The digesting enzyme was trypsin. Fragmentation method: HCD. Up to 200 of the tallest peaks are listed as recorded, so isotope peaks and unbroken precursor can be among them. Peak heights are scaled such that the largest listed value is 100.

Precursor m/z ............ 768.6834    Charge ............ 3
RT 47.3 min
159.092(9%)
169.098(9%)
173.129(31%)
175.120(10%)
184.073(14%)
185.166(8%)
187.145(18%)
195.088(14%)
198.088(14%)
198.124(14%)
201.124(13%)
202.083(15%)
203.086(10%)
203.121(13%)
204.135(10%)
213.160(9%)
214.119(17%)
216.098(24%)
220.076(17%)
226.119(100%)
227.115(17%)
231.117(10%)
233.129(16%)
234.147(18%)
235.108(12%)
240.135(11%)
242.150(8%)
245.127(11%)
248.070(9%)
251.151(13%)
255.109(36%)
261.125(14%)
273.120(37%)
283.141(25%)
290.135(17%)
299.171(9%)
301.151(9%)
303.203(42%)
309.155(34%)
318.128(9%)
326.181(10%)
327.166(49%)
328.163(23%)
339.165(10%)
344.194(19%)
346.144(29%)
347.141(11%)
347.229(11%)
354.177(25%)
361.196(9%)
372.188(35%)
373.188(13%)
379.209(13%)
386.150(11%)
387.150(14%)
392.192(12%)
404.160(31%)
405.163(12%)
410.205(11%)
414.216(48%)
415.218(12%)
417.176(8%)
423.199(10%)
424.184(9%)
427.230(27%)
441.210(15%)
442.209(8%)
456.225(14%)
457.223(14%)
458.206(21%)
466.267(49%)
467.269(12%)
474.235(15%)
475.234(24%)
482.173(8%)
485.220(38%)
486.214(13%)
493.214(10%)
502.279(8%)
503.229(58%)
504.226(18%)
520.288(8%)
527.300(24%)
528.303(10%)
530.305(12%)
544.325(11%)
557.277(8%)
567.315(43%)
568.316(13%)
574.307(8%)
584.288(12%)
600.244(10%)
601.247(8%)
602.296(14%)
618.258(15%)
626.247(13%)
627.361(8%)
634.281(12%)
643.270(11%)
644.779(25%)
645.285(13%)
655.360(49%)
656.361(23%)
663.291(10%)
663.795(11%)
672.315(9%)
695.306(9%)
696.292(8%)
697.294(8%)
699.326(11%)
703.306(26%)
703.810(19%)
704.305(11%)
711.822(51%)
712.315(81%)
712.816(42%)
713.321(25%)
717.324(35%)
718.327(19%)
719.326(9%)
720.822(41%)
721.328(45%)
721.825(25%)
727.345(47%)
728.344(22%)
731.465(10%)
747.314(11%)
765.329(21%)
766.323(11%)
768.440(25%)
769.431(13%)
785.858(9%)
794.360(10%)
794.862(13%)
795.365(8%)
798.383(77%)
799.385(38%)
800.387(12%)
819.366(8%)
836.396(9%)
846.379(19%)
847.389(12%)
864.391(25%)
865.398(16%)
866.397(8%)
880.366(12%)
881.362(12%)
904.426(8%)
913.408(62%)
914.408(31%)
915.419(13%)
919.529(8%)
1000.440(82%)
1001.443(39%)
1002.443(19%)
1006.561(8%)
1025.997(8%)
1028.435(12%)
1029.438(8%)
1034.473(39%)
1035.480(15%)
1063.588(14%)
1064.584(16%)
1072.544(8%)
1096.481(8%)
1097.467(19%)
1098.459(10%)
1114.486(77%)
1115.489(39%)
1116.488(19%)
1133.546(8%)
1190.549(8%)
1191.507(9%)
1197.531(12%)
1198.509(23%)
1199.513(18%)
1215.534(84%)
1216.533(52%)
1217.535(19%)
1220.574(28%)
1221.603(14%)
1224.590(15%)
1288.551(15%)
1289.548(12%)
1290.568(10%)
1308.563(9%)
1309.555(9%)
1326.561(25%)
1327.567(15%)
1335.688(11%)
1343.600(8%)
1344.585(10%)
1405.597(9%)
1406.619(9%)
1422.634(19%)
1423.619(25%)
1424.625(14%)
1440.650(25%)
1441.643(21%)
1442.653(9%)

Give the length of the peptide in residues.
Length: 22 residues.

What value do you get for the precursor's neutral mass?
Evaluating 3 × (m/z − 1.00728) gives 2303.028 Da.

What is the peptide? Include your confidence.
VGGSAMVDFPQTNSDAC(+57.02)TYGVK
Confidence: very strong, 99%
Competing matches: n/a

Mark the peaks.
internal-PQ: 226.119
y11: 1215.534
y9: 1000.440
y13-17^2: 712.315
y7: 798.383
y10: 1114.486
y8: 913.408
b6: 503.229
y11+i: 1216.533
y13-18^2: 711.822
internal-PQT: 327.166
y4: 466.267
y6: 727.345
y13^2+i: 721.328
y5: 567.315
y3: 303.203
y13-17^2+i: 712.816
y13^2: 720.822
y9+i: 1001.443
y10+i: 1115.489
b6-18: 485.220
y7+i: 799.385
internal-GGSA: 273.120
b5: 372.188
b8: 717.324
internal-PQT-18: 309.155
y8+i: 914.408
internal-MVD: 346.144
y12-17: 1326.561
y13: 1440.650
b4-18: 283.141
y13^2+2i: 721.825
b9: 864.391
b5-18: 354.177
y13-17: 1423.619
y13-17^2+2i: 713.321
internal-TN: 216.098
a6: 475.234
y11-17: 1198.509
y6+i: 728.344
y13+i: 1441.643
a5: 344.194
b8+i: 718.327
y10+2i: 1116.488
y11+2i: 1217.535
b9-18: 846.379
y13-18: 1422.634
y10-17: 1097.467
y9+2i: 1002.443
y11-17+i: 1199.513
b3: 214.119
b9+i: 865.398
y12-17+i: 1327.567
internal-PQTN: 441.210
internal-FPQT: 474.235
internal-NS: 202.083
y13-17+i: 1424.625
internal-PQ-28: 198.124
internal-NS-18: 184.073
internal-TN-18: 198.088
b7: 602.296
internal-MV-28: 203.121
internal-FPQ: 373.188
y5+i: 568.316
y8+2i: 915.419
y14^2+i: 794.862
y7+2i: 800.387
y4+i: 467.269
b9-18+i: 847.389
b7-18: 584.288
y11-18: 1197.531
internal-FP: 245.127
y12-18^2+i: 663.795
internal-PQTNSD: 643.270
internal-GSAM: 347.141
internal-MV: 231.117
internal-AM: 203.086
y14^2: 794.360
y12-18^2: 663.291
internal-MVDF: 493.214
b8+2i: 719.326
y13+2i: 1442.653
a9: 836.396
b4: 301.151
y12: 1343.600
internal-C(+57.02)TYG: 482.173
b12: 1190.549
y10-18: 1096.481
a7: 574.307
b9+2i: 866.397
y14^2+2i: 795.365

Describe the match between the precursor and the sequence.
Against the calculated m/z of 768.6806, the error is +3.7 ppm.

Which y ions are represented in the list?
y3, y4, y5, y6, y7, y8, y9, y10, y11, y12, y13 and y14.